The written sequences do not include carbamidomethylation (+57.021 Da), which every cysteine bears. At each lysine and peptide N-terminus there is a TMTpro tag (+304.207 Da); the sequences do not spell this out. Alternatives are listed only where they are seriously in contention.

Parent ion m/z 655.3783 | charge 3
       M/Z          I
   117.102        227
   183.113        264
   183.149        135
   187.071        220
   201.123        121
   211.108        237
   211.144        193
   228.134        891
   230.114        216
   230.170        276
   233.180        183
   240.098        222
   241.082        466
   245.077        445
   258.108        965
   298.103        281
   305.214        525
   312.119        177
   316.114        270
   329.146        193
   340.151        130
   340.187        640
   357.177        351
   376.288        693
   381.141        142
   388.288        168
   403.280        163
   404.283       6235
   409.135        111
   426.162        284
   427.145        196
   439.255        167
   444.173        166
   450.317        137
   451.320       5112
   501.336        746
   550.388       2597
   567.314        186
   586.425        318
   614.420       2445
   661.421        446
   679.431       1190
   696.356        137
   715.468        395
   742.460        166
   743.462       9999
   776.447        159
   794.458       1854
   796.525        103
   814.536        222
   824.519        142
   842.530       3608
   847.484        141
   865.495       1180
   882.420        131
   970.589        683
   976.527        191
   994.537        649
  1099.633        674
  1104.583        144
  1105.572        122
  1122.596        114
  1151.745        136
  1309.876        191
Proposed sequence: VPLEVQEADEVK, 99%
Theoretical neutral mass: 1963.1123 Da
Error: +0.4 ppm
Backbone bonds with an ion: 11 of 11
Observed mass: 1963.113 Da
Identified fragments: [(183.149, "int PL-CO"), (187.071, "int AD"), (211.144, "int PL"), (228.134, "int VQ"), (230.114, "int QE-CO"), (240.098, "int QE-H2O"), (245.077, "int DE"), (258.108, "int QE"), (298.103, "int EAD-H2O"), (305.214, "whole tag"), (316.114, "int EAD"), (329.146, "int QEA"), (340.187, "int PLE"), (357.177, "int EVQ"), (376.288, "a1"), (404.283, "b1"), (439.255, "int PLEV"), (444.173, "int QEAD"), (451.320, "y1"), (501.336, "b2"), (550.388, "y2"), (567.314, "int PLEVQ"), (586.425, "a3"), (614.420, "b3"), (661.421, "y3-H2O"), (679.431, "y3"), (696.356, "int PLEVQE"), (715.468, "a4"), (743.462, "b4"), (776.447, "y4-H2O"), (794.458, "y4"), (814.536, "a5"), (824.519, "b5-H2O"), (842.530, "b5"), (847.484, "y5-H2O"), (865.495, "y5"), (970.589, "b6"), (976.527, "y6-H2O"), (994.537, "y6"), (1099.633, "b7"), (1104.583, "y7-H2O"), (1105.572, "y7-NH3"), (1122.596, "y7")]

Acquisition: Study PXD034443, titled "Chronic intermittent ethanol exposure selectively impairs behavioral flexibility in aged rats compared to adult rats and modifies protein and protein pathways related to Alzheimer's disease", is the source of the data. Taxonomy: Rattus norvegicus. Recorded for this sample: material: hippocampus; time: aged (70 weeks old at start); tmt mix: ethanol gavage and water gavage rats; fraction: 18. Cleavage enzyme: trypsin. What were the spectra measured on? Q Exactive HF.